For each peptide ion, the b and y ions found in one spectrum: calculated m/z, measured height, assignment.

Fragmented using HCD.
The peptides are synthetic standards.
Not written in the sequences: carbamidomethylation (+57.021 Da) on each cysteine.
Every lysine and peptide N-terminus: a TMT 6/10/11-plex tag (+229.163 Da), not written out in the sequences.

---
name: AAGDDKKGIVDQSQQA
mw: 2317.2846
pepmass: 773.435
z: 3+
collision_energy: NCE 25
msms:
- mz: 218.11
  i: 20
  label: "y2"
- mz: 301.21
  i: 6
  label: "b1"
- mz: 346.17
  i: 6
  label: "y3"
- mz: 544.29
  i: 26
  label: "b4"
- mz: 561.26
  i: 34
  label: "y5"
- mz: 659.32
  i: 40
  label: "b5"
- mz: 676.29
  i: 6
  label: "y6"
- mz: 687.42
  i: 14
  label: "b7++"
- mz: 822.01
  i: 40
  label: "b10++"
- mz: 830.49
  i: 71
  label: "y11++"
- mz: 879.52
  i: 100
  label: "b11++"
- mz: 888.01
  i: 46
  label: "y12++"
- mz: 943.55
  i: 14
  label: "b12++"
- mz: 987.07
  i: 14
  label: "b13++"
- mz: 1009.55
  i: 6
  label: "y15++"
- mz: 1051.10
  i: 37
  label: "b14++"

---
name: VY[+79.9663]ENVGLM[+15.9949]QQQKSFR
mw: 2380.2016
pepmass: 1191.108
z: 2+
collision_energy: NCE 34
msms:
- mz: 175.12
  i: 61
  label: "y1"
- mz: 322.19
  i: 28
  label: "y2"
- mz: 329.24
  i: 100
  label: "b1"
- mz: 409.22
  i: 58
  label: "y3"
- mz: 572.27
  i: 40
  label: "b2"
- mz: 701.31
  i: 61
  label: "b3"
- mz: 734.40
  i: 9
  label: "y10++"
- mz: 766.48
  i: 34
  label: "y4"
- mz: 815.35
  i: 79
  label: "b4"
- mz: 840.96
  i: 10
  label: "y12++"
- mz: 894.54
  i: 26
  label: "y5"
- mz: 905.48
  i: 7
  label: "y13++"
- mz: 914.42
  i: 82
  label: "b5"
- mz: 971.44
  i: 37
  label: "b6"
- mz: 987.00
  i: 9
  label: "b12++"
- mz: 1022.59
  i: 20
  label: "y6"
- mz: 1026.99
  i: 7
  label: "y14++"
- mz: 1084.53
  i: 37
  label: "b7"
- mz: 1104.05
  i: 11
  label: "b14++"
- mz: 1231.56
  i: 7
  label: "b8"
- mz: 1297.69
  i: 6
  label: "y8"
- mz: 1467.79
  i: 14
  label: "y10"

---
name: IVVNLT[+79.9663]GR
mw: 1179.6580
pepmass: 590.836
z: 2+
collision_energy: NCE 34
msms:
- mz: 175.12
  i: 43
  label: "y1"
- mz: 232.14
  i: 100
  label: "y2"
- mz: 343.25
  i: 77
  label: "b1"
- mz: 442.32
  i: 46
  label: "b2"
- mz: 655.43
  i: 42
  label: "b4"
- mz: 768.52
  i: 12
  label: "b5"
- mz: 838.42
  i: 5
  label: "y7"

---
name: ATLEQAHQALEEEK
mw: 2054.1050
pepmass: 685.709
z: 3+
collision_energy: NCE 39
msms:
- mz: 301.21
  i: 11
  label: "b1"
- mz: 376.28
  i: 47
  label: "y1"
- mz: 402.26
  i: 18
  label: "b2"
- mz: 490.77
  i: 53
  label: "b7++"
- mz: 505.32
  i: 38
  label: "y2"
- mz: 515.34
  i: 29
  label: "b3"
- mz: 554.80
  i: 81
  label: "b8++"
- mz: 590.32
  i: 48
  label: "b9++"
- mz: 606.82
  i: 8
  label: "y8++"
- mz: 634.36
  i: 42
  label: "y3"
- mz: 644.38
  i: 54
  label: "b4"
- mz: 646.86
  i: 7
  label: "b10++"
- mz: 711.38
  i: 6
  label: "b11++"
- mz: 763.40
  i: 51
  label: "y4"
- mz: 772.44
  i: 75
  label: "b5"
- mz: 775.90
  i: 3
  label: "b12++"
- mz: 827.44
  i: 1
  label: "y12++"
- mz: 843.48
  i: 100
  label: "b6"
- mz: 876.49
  i: 44
  label: "y5"
- mz: 877.96
  i: 1
  label: "y13++"
- mz: 947.52
  i: 50
  label: "y6"
- mz: 980.54
  i: 7
  label: "b7"
- mz: 1075.58
  i: 15
  label: "y7"
- mz: 1108.59
  i: 2
  label: "b8"
- mz: 1212.64
  i: 4
  label: "y8"

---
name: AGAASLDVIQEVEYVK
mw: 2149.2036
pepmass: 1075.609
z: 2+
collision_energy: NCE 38
msms:
- mz: 301.21
  i: 20
  label: "b1"
- mz: 358.23
  i: 17
  label: "b2"
- mz: 376.28
  i: 69
  label: "y1"
- mz: 429.27
  i: 36
  label: "b3"
- mz: 475.34
  i: 28
  label: "y2"
- mz: 500.30
  i: 31
  label: "b4"
- mz: 587.34
  i: 34
  label: "b5"
- mz: 638.41
  i: 37
  label: "y3"
- mz: 700.42
  i: 12
  label: "b6"
- mz: 767.45
  i: 22
  label: "y4"
- mz: 815.45
  i: 100
  label: "b7"
- mz: 866.52
  i: 17
  label: "y5"
- mz: 914.51
  i: 51
  label: "b8"
- mz: 995.56
  i: 10
  label: "y6"
- mz: 1027.60
  i: 28
  label: "b9"
- mz: 1123.62
  i: 12
  label: "y7"
- mz: 1155.66
  i: 11
  label: "b10"
- mz: 1236.70
  i: 11
  label: "y8"
- mz: 1284.70
  i: 16
  label: "b11"
- mz: 1335.77
  i: 7
  label: "y9"
- mz: 1383.77
  i: 7
  label: "b12"
- mz: 1450.80
  i: 5
  label: "y10"
- mz: 1512.81
  i: 7
  label: "b13"
- mz: 1650.92
  i: 3
  label: "y12"
- mz: 1675.87
  i: 2
  label: "b14"

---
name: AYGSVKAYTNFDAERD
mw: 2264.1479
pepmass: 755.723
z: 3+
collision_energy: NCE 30
msms:
- mz: 134.04
  i: 3
  label: "y1"
- mz: 290.15
  i: 17
  label: "y2"
- mz: 301.21
  i: 18
  label: "b1"
- mz: 464.27
  i: 7
  label: "b2"
- mz: 490.23
  i: 80
  label: "y4"
- mz: 532.83
  i: 21
  label: "b6++"
- mz: 568.35
  i: 25
  label: "b7++"
- mz: 608.32
  i: 5
  label: "b4"
- mz: 649.88
  i: 30
  label: "b8++"
- mz: 700.40
  i: 11
  label: "b9++"
- mz: 707.39
  i: 11
  label: "b5"
- mz: 757.42
  i: 14
  label: "b10++"
- mz: 779.89
  i: 12
  label: "y11++"
- mz: 830.96
  i: 8
  label: "b11++"
- mz: 888.47
  i: 100
  label: "b12++"
- mz: 901.45
  i: 15
  label: "y14++"
- mz: 923.99
  i: 8
  label: "b13++"
- mz: 982.98
  i: 32
  label: "y15++"
- mz: 988.51
  i: 19
  label: "b14++"
- mz: 1130.47
  i: 7
  label: "y9"
- mz: 1201.51
  i: 6
  label: "y10"

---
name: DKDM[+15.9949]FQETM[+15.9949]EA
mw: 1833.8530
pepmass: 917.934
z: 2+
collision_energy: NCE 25
msms:
- mz: 345.20
  i: 26
  label: "b1"
- mz: 366.13
  i: 14
  label: "y3"
- mz: 467.18
  i: 15
  label: "y4"
- mz: 620.33
  i: 19
  label: "b6++"
- mz: 684.85
  i: 36
  label: "b7++"
- mz: 724.28
  i: 5
  label: "y6"
- mz: 735.37
  i: 34
  label: "b8++"
- mz: 808.89
  i: 50
  label: "b9++"
- mz: 817.48
  i: 36
  label: "b3"
- mz: 873.41
  i: 100
  label: "b10++"
- mz: 964.52
  i: 7
  label: "b4"
- mz: 1018.39
  i: 8
  label: "y8"
- mz: 1111.59
  i: 5
  label: "b5"
- mz: 1239.64
  i: 10
  label: "b6"
- mz: 1368.69
  i: 6
  label: "b7"
- mz: 1469.73
  i: 8
  label: "b8"
- mz: 1490.67
  i: 6
  label: "y10"

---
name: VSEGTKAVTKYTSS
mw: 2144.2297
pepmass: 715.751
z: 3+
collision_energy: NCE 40
msms:
- mz: 193.08
  i: 3
  label: "y2"
- mz: 329.24
  i: 100
  label: "b1"
- mz: 416.27
  i: 27
  label: "b2"
- mz: 530.82
  i: 39
  label: "b6++"
- mz: 545.31
  i: 44
  label: "b3"
- mz: 566.34
  i: 62
  label: "b7++"
- mz: 615.88
  i: 38
  label: "b8++"
- mz: 666.40
  i: 25
  label: "b9++"
- mz: 703.38
  i: 20
  label: "b5"
- mz: 721.93
  i: 9
  label: "y9++"
- mz: 772.46
  i: 8
  label: "y10++"
- mz: 800.97
  i: 31
  label: "y11++"
- mz: 814.45
  i: 25
  label: "y5"
- mz: 865.49
  i: 13
  label: "y12++"
- mz: 909.01
  i: 55
  label: "y13++"
- mz: 915.50
  i: 48
  label: "y6"
- mz: 1014.57
  i: 18
  label: "y7"
- mz: 1020.60
  i: 5
  label: "b13++"
- mz: 1060.64
  i: 6
  label: "b6"
- mz: 1085.60
  i: 26
  label: "y8"
- mz: 1131.68
  i: 16
  label: "b7"
- mz: 1230.75
  i: 8
  label: "b8"